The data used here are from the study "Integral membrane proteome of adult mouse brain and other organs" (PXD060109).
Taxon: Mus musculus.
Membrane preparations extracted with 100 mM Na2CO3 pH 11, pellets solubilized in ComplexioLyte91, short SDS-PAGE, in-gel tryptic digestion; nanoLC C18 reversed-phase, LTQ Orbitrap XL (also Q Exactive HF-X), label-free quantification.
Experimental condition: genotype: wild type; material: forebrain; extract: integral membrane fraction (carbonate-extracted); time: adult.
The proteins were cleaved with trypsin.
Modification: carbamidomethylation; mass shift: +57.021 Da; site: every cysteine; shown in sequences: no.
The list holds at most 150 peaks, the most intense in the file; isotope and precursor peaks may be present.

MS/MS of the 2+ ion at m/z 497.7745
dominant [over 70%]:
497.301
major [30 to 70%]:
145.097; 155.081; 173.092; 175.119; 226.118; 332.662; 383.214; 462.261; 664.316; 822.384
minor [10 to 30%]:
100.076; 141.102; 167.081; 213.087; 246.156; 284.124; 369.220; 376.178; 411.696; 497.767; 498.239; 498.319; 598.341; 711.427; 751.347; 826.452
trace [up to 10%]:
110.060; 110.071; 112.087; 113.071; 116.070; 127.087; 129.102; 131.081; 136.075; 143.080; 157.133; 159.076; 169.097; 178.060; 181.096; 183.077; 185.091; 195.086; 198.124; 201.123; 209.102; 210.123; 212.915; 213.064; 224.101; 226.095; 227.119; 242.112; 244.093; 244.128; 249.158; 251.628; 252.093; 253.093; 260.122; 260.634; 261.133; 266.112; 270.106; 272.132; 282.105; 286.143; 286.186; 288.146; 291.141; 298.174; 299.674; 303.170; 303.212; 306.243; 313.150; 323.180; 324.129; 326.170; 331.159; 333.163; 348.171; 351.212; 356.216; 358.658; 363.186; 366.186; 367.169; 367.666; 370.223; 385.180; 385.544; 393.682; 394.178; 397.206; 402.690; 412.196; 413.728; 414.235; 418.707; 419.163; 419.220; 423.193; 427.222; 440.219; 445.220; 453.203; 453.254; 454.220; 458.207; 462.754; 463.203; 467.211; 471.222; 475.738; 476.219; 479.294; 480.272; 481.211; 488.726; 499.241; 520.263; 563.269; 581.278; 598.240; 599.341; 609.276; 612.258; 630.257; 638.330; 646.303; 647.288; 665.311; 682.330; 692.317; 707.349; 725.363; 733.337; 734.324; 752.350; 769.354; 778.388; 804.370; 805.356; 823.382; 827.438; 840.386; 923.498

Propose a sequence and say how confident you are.
APDITGHKR
Match probability: 99%

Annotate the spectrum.
| m/z | ion |
|---|---|
| 110.071 | immonium H |
| 112.087 | immonium R-NH3 |
| 141.102 | a2 |
| 169.097 | b2 |
| 175.119 | y1 |
| 266.112 | b3-H2O |
| 284.124 | b3 |
| 286.186 | y2-NH3 |
| 299.674 | y5^2 |
| 303.212 | y2 |
| 323.180 | internal-GHK |
| 326.170 | internal-PDI |
| 356.216 | y6^2 |
| 397.206 | b4 |
| 413.728 | y7^2 |
| 453.254 | y8-H2O^2 |
| 462.261 | y8^2 |
| 480.272 | y4-NH3 |
| 598.341 | y5 |
| 599.341 | y5 isotope |
| 711.427 | y6 |
| 826.452 | y7 |
| 923.498 | y8 |

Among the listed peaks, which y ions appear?
y1, y2, y5, y6, y7 and y8.

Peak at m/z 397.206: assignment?
m/z 397.206 is labelled b4, which refers to the first 4 residues (APDI), charge 1+.